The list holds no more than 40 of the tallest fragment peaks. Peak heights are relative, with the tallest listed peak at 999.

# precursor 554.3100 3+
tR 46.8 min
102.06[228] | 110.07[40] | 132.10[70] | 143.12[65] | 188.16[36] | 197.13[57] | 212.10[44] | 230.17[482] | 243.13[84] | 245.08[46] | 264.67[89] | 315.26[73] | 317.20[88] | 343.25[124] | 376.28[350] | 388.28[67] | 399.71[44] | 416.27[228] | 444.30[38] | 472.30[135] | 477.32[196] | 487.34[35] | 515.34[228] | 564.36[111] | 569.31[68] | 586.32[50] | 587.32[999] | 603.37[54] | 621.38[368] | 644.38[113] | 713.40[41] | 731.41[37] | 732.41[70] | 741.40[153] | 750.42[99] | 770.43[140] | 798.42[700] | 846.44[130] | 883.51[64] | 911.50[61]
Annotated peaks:
587.32 b3
798.42 b6
230.17 whole tag
621.38 y4
376.28 y1
102.06 imm E
477.32 y2
741.40 b5
770.43 a6
472.30 b2
343.25 b1
564.36 y3
750.42 y5
243.13 int(LE)
315.26 a1
732.41 y5-H2O
569.31 b3-H2O
883.51 a7
911.50 b7
603.37 y4-H2O
245.08 int(ED)
212.10 int(PGG)
713.40 a5
444.30 a2
Likeliest peptide: [+229.1629]-LEDPGGLEGSTK[+229.1629]
Chance of being right: 99%
Other possibilities: none found
Formula: C66[13C]8H123N15[15N]2O25 | Calculated mass: 1659.9085 Da | Precursor error: -0.2 ppm | Intensity explained: 77% | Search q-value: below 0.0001 | Taxon: Mus musculus | Observed mass: 1659.908 Da

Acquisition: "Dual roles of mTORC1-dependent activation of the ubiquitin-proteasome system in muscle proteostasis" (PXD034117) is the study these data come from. This sample is of Mus musculus origin. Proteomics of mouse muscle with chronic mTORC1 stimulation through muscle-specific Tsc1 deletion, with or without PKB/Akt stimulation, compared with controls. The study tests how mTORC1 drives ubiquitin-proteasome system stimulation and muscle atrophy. The sample: material: skeletal muscle. Cleavage enzyme: trypsin. Mass spectrometer used: Q Exactive HF.